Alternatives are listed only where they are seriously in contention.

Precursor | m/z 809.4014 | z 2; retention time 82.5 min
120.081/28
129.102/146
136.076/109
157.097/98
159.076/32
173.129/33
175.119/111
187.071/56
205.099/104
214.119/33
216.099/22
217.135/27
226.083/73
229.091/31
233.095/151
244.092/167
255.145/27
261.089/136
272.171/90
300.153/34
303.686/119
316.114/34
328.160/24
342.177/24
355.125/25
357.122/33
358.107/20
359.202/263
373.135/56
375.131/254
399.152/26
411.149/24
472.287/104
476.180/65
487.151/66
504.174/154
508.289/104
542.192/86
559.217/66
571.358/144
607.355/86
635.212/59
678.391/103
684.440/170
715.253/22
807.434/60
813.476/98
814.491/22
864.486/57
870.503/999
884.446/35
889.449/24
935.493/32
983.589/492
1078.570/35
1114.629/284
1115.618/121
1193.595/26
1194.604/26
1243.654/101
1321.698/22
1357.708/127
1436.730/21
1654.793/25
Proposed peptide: MENEMIGEIVISPR
Assignment confidence: 0.99
Chemical formula: C68H116N18O23S2
Monoisotopic mass: 1616.7902 Da
Precursor mass error: -1.2 ppm
Intensity explained: 71%
Backbone bonds with an ion: 12 of 13
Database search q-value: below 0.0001
Protein: Asp23/Gls24 family envelope stress response protein (IGS65_009225, A0AAX1K5B7)
Taxon: Streptococcus mutans
Neutral mass: 1616.788 Da
Peaks accounted for: internal GE-CO 159.076; y1 175.119; internal GE 187.071; internal EN-H2O 226.083; a2 233.095; internal EN 244.092; y2-NH3 255.145; b2 261.089; y2 272.171; internal IGE 300.153; y3-NH3 342.177; internal ENE-H2O 355.125; b3-H2O 357.122; b3-NH3 358.107; y3 359.202; internal ENE 373.135; b3 375.131; y4 472.287; a4 476.180; b4-NH3 487.151; b4 504.174; y5 571.358; b5 635.212; y6 684.440; y7 813.476; y8 870.503; y9 983.589; y10 1114.629; y11 1243.654; y12 1357.708

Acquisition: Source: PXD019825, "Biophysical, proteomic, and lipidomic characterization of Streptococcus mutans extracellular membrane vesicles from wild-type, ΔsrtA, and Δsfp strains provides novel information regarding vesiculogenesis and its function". Sample species: Streptococcus mutans serotype C. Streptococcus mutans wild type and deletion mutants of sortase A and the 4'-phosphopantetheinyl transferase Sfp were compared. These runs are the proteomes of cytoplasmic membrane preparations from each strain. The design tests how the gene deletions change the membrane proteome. The sample: material: cytoplasmic membrane; medium: Terleckyj defined medium; genotype: wild type. The enzyme used for digestion was trypsin. Measurements were performed with Q Exactive HF as the instrument.